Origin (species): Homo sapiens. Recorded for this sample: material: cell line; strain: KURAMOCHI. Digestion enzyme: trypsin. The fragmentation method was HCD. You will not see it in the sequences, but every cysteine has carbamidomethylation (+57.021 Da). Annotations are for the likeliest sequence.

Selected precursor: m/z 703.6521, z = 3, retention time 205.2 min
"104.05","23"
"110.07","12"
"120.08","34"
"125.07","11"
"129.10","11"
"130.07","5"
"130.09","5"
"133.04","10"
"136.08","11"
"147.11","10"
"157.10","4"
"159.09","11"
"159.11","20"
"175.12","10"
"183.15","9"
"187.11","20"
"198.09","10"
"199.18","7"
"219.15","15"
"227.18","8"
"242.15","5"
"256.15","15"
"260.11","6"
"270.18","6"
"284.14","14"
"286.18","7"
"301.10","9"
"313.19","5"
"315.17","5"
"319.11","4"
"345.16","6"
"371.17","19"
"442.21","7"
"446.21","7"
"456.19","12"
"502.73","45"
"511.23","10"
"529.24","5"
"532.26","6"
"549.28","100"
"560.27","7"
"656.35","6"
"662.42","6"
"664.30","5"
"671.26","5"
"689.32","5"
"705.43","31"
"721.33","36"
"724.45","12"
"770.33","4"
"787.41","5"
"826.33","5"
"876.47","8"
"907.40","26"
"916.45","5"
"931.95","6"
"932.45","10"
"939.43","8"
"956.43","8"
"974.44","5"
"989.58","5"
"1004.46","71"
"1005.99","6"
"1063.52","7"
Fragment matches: 104.05 -> imm M, 133.04 -> imm C(cam), 136.08 -> imm Y, 159.09 -> imm W, 159.11 -> a2, 175.12 -> y1, 187.11 -> b2, 256.15 -> int. PW-CO, 260.11 -> int. VC, 284.14 -> int. PW, 286.18 -> b3, 301.10 -> int. CAS-H2O, 319.11 -> int. CAS, 345.16 -> int. ICA, 371.17 -> int. CPI, 442.21 -> int. PICA, 446.21 -> b4, 456.19 -> int. PWGD, 502.73 -> y8 2+, 529.24 -> int. PICAS, 532.26 -> y4-NH3, 549.28 -> y4, 664.30 -> y5, 721.33 -> y6, 907.40 -> y7, 956.43 -> b9-H2O, 974.44 -> b9, 1004.46 -> y8
Best hit: SVVCPICASMPWGDPNYR
Match confidence: 99%
Calculated mass: 2107.9278 Da
Share of listed intensity explained: 62%
From protein: E3 ubiquitin-protein ligase RNF114 (RNF114, Q9Y508)
Residues: 170-187
Species: Homo sapiens
Observed mass: 2107.934 Da
Stretches of unproven order: S1-V2, P5-S9, P15-Y17